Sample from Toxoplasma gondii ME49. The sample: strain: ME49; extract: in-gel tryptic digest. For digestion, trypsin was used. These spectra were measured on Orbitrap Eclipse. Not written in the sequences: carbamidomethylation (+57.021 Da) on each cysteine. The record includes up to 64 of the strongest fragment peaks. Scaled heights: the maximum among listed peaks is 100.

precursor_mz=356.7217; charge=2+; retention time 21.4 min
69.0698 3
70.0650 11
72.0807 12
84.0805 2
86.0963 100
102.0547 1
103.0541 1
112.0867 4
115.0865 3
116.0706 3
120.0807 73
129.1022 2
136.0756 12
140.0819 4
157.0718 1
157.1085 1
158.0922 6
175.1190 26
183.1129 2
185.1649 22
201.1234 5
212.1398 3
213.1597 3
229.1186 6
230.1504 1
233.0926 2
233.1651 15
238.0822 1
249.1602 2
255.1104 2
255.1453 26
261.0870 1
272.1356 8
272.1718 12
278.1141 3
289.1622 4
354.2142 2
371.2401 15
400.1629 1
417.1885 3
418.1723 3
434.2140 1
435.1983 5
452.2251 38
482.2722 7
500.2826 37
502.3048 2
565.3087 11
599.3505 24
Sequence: LPLGNAK (prob. 0.80)
Fragment matches:
86.0963,Imm-L/I
599.3505,y6+
70.0650,Imm-P
201.1234,y2-NH3+
129.1022,y1-H2O+
502.3048,y5+
84.0805,Imm-K-NH3